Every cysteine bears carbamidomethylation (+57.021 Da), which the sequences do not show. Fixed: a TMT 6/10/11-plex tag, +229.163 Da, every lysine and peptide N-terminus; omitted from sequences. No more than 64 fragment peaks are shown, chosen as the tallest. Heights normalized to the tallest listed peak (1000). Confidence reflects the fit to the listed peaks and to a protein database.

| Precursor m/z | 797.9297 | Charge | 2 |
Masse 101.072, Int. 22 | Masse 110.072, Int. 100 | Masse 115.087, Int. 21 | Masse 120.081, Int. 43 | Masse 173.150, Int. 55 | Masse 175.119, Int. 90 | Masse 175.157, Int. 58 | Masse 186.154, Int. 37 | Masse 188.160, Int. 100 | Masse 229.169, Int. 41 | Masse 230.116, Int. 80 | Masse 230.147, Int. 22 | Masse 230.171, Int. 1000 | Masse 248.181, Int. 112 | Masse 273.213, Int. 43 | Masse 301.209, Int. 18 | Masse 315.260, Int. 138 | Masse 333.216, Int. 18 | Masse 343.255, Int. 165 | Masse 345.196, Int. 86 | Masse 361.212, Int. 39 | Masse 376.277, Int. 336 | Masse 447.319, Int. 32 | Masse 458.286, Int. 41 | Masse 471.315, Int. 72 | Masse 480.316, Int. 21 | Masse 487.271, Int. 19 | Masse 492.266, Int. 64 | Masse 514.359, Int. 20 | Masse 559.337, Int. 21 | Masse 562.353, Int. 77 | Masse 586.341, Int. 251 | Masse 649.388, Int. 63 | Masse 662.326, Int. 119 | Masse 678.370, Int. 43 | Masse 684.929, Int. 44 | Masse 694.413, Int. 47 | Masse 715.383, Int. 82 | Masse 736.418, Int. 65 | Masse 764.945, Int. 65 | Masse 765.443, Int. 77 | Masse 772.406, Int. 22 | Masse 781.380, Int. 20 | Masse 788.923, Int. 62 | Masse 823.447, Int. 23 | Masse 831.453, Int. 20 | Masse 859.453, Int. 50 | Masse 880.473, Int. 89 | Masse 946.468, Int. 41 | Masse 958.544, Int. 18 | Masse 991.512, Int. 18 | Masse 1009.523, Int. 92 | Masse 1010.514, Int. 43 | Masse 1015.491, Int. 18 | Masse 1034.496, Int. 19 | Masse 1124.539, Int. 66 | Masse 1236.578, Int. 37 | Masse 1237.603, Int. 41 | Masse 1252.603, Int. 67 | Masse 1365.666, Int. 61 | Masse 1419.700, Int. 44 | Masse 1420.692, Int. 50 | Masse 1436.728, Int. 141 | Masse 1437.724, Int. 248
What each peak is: {"101.072": "imm Q", "230.171": "whole tag", "315.260": "a1", "343.255": "b1", "376.277": "y1", "471.315": "b2", "562.353": "y2", "586.341": "b3", "649.388": "y3", "715.383": "b4", "736.418": "y4", "772.406": "b5", "788.923": "prec-H2O^2", "823.447": "y5", "880.473": "y6", "946.468": "b7", "991.512": "y7-H2O", "1009.523": "y7", "1015.491": "b8-H2O", "1124.539": "y8", "1252.603": "y9"}
Interpretation: LQDEGSSSWK [99%]
Molecular formula: C64[13C]8H113N15[15N]2O23 | Monoisotopic mass: 1593.8404 Da | Cleavages seen: 9 of 9 | Protein's organism: Homo sapiens | Precursor neutral mass: 1593.845 Da

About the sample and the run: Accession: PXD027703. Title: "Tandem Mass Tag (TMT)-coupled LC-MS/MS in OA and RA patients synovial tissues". The sample was taken from Homo sapiens. Sample details: run type: fraction series; material: synovial tissue; mixed groups: rheumatoid arthritis pools and osteoarthritis pools; extract: high pH reversed-phase peptide fraction. The peptides come from proteins digested with trypsin. Fragmentation: HCD; instrument: Q Exactive.